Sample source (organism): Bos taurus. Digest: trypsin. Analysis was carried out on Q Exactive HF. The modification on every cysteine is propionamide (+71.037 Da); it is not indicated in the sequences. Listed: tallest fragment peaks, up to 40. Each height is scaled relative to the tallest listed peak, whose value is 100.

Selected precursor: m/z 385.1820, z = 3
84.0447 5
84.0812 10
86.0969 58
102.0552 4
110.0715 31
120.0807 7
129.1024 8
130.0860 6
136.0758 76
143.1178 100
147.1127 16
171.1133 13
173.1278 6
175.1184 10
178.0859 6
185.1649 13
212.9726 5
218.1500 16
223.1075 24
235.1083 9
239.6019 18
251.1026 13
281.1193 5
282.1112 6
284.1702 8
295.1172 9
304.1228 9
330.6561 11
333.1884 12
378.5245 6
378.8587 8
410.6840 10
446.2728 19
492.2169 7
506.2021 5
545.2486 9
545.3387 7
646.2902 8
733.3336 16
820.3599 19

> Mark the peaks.
y1 +K at 147.1127 | y2 +H at 284.1702 | y4 +SC at 545.2486 | y5 +T at 646.2902 | y6 +S at 733.3336 | y7 +S at 820.3599 | y7^2+ at 410.6840 | y8^2+ +Y at 492.2169 | b2 +GI at 171.1133 | y1-18 at 129.1024 | y1-17 at 130.0860 | a2 at 143.1178 | YS-28 internal at 223.1075 | YS internal at 251.1026 | imm(K-17) at 84.0812 | imm(L/I) at 86.0969 | imm(H) at 110.0715 | imm(Y) at 136.0758

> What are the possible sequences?
GIYSSTSCHK, probability 0.99